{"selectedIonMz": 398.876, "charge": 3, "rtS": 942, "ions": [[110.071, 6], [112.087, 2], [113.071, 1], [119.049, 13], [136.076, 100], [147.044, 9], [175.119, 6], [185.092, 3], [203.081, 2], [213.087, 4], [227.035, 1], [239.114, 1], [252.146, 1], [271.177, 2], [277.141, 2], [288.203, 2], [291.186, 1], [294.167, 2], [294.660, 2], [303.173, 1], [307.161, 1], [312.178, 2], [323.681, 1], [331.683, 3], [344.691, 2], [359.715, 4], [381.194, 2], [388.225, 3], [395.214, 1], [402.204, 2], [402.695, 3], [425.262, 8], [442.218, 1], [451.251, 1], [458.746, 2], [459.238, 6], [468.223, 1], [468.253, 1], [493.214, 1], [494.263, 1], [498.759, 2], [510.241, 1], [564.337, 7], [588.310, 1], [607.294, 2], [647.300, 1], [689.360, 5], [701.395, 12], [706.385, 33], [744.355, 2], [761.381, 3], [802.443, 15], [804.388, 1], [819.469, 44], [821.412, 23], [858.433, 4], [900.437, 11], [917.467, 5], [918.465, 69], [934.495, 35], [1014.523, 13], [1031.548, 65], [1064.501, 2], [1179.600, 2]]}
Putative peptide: YPDTHRHRL
Conf.: 99%
Modifications: none | Theoretical neutral mass: 1193.6054 Da | Bonds covered: 7 of 8 | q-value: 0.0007 | Order taken from the database: R8-L9
Ions assigned: imm. H 110.071 | imm. R-NH3 112.087 | imm. Y 136.076 | internal PD-CO 185.092 | internal PD 213.087 | internal TH 239.114 | y2-NH3 271.177 | y2 288.203 | y4++ 291.186 | internal HR 294.167 | y5++ 359.715 | internal THR 395.214 | y3 425.262 | y7-H2O++ 458.746 | y7-NH3++ 459.238 | internal DTHR 510.241 | y4-NH3 564.337 | internal PDTHR 607.294 | y5-NH3 701.395 | internal PDTHRH 744.355 | y6-NH3 802.443 | y6 819.469 | y7-NH3 917.467 | y7 934.495 | y8-NH3 1014.523 | y8 1031.548

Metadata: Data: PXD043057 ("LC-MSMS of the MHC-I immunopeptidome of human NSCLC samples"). Species: Homo sapiens. Experimental condition: material: lung tumor tissue; clinical group: non-small cell lung carcinoma; extract: MHC class I immunoprecipitation (W6/32), eluted peptides. Enzyme: none (no digestion step). The mass spectrometer used for acquisition was orbitrap.